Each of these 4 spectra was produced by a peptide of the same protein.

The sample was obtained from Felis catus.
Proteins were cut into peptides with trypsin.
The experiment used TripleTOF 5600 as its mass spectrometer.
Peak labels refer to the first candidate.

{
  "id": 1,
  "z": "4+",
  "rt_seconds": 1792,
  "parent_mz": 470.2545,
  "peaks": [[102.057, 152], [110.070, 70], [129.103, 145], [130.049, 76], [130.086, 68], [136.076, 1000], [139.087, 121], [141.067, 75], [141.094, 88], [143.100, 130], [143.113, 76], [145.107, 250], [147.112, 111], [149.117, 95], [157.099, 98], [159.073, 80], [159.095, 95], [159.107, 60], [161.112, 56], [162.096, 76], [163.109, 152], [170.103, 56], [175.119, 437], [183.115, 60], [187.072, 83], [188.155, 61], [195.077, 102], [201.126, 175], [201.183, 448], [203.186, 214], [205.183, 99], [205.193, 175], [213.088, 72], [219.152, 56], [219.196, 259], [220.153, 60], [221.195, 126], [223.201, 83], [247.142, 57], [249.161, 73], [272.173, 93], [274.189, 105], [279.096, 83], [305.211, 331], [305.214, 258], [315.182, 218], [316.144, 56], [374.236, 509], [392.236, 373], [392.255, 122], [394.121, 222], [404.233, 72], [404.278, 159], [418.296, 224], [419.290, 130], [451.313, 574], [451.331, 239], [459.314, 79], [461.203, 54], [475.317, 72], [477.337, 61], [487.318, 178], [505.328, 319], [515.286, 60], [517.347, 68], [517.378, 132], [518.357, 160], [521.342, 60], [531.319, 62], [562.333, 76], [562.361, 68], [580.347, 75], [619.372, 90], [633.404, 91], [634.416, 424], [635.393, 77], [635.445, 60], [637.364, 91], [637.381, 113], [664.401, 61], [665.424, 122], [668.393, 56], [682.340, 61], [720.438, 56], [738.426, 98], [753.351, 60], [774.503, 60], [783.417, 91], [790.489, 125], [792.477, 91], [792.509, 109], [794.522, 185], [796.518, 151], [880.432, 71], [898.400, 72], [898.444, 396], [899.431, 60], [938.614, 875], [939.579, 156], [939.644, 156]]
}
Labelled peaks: {"451.313": "y1+", "637.381": "y3+", "738.426": "y4+", "505.328": "b2+", "668.393": "b3+", "783.417": "b4+", "898.444": "b5+", "619.372": "y3-H2O+", "487.318": "b2-H2O+", "880.432": "b5-H2O+", "477.337": "a2+", "394.121": "internal YDD", "136.076": "imm Y", "305.211": "tag ion"}
Best match: [iTRAQ8plex]-SLYDDIETGEK[iTRAQ8plex], near certain

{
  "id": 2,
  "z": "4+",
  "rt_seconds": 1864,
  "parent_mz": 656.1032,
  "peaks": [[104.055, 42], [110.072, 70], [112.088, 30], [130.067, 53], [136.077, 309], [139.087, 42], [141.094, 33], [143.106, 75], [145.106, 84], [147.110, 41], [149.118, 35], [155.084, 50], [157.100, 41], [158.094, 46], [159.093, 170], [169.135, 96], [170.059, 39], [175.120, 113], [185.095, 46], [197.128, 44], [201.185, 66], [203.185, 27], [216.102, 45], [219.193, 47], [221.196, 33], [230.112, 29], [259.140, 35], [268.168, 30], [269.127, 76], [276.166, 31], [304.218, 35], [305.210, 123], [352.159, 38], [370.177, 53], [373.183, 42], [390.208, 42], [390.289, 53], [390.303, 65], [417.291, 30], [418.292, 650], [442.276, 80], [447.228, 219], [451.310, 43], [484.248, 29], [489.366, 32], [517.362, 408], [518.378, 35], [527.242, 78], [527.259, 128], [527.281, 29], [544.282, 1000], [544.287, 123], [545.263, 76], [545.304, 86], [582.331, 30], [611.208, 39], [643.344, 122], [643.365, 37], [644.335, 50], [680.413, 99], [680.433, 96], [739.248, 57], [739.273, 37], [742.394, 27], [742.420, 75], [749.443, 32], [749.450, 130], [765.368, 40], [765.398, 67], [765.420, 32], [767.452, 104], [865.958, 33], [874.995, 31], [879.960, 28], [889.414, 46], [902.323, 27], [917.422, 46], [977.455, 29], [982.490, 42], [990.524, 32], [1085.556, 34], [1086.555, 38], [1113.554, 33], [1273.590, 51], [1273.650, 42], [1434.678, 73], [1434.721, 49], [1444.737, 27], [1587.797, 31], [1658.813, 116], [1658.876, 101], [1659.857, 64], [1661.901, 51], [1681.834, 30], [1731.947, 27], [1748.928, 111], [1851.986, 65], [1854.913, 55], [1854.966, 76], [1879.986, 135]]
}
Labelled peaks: {"175.120": "y1+", "276.166": "y2+", "390.208": "y3+", "447.228": "y4+", "544.282": "y5+", "643.344": "y6+", "742.420": "y7+", "545.263": "y10++", "1587.797": "y15+", "1658.813": "y16+", "1854.966": "y18+", "418.292": "b1+", "517.362": "b2+", "680.433": "b3+", "767.452": "b4+", "1661.901": "b13+", "1748.928": "b14+", "874.995": "b14++", "1879.986": "b15+", "158.094": "y1-NH3+", "259.140": "y2-NH3+", "373.183": "y3-NH3+", "527.259": "y5-NH3+", "749.450": "b4-H2O+", "1731.947": "b14-NH3+", "865.958": "b14-H2O++", "390.303": "a1+", "489.366": "a2+", "1851.986": "a15+", "169.135": "internal PV-CO", "197.128": "internal PV", "230.112": "internal AGT", "582.331": "internal PVAGTR", "104.055": "imm M", "136.077": "imm Y", "305.210": "tag ion"}
Best match: [iTRAQ8plex]-IVYSPVAGTRPSESMVVPGNTR, near certain

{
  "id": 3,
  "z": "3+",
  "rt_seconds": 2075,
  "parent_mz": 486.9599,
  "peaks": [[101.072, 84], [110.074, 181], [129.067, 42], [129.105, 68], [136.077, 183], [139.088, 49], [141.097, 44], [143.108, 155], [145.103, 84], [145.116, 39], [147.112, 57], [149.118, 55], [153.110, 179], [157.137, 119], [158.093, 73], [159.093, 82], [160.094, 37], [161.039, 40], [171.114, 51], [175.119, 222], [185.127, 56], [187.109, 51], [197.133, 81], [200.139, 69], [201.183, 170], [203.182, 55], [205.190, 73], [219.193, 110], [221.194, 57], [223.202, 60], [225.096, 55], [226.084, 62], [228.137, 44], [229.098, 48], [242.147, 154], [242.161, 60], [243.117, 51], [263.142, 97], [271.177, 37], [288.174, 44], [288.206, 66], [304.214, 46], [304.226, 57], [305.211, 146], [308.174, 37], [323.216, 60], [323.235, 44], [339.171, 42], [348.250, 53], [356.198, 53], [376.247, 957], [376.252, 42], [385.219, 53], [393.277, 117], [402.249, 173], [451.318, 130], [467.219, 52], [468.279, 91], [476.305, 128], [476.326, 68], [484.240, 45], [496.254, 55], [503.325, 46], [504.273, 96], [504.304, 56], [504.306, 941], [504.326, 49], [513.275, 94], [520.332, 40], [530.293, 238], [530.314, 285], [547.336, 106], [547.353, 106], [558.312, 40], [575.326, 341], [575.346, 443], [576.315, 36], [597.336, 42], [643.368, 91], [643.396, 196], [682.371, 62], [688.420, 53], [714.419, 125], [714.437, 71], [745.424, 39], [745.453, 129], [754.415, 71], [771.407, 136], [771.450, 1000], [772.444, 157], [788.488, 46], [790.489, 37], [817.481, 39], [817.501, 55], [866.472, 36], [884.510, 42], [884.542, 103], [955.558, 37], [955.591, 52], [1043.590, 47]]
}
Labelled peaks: {"175.119": "y1+", "288.206": "y2+", "402.249": "y3+", "530.314": "y4+", "643.396": "y5+", "714.419": "y6+", "771.450": "y7+", "884.542": "y8+", "955.558": "y9+", "376.252": "b1+", "504.306": "b2+", "575.346": "b3+", "688.420": "b4+", "745.453": "b5+", "158.093": "y1-NH3+", "271.177": "y2-NH3+", "385.219": "y3-NH3+", "513.275": "y4-NH3+", "754.415": "y7-NH3+", "558.312": "b3-NH3+", "348.250": "a1+", "476.305": "a2+", "547.353": "a3+", "101.072": "imm Q", "305.211": "tag ion"}
Best match: [iTRAQ8plex]-AQALGALQNIR, near certain

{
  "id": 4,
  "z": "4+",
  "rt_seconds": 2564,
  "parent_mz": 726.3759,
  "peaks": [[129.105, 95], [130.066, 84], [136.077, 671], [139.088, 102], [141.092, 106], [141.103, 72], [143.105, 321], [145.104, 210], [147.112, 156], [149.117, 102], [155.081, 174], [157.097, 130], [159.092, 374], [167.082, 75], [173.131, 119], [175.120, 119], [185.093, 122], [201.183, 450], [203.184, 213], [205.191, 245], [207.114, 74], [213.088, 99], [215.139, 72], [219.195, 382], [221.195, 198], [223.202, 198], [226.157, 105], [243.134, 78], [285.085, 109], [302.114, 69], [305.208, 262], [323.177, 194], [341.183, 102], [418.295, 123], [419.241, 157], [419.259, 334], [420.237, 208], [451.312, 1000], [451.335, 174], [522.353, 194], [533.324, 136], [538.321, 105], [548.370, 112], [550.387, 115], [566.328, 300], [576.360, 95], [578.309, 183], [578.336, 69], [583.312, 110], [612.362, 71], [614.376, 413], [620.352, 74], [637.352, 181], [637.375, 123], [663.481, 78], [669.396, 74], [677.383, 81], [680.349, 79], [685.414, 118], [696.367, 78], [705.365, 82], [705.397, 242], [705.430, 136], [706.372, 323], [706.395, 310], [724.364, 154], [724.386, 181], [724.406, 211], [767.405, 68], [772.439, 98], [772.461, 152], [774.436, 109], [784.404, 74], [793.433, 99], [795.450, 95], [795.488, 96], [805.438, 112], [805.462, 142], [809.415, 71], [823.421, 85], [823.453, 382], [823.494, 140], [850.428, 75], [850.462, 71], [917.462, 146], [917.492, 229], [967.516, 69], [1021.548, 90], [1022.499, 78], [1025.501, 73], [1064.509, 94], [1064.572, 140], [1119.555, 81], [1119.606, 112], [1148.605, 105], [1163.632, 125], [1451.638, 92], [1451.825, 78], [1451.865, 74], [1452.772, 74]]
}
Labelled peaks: {"451.312": "y1+", "226.157": "y1++", "614.376": "y2+", "685.414": "y3+", "772.461": "y4+", "1119.606": "y7+", "419.259": "b1+", "566.328": "b2+", "637.352": "b3+", "724.386": "b4+", "823.453": "b5+", "1163.632": "b9+", "917.492": "y5-H2O+", "706.372": "b4-H2O+", "805.462": "b5-H2O+", "538.321": "a2+", "341.183": "internal SVPG", "136.077": "imm Y", "305.208": "tag ion"}
Best match: [iTRAQ8plex]-NFASVPGVSLESGSFPSYSAYK[iTRAQ8plex], near certain

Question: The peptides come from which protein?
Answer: Collagen type XII alpha 1 chain (COL12A1, A0ABI7XGY5).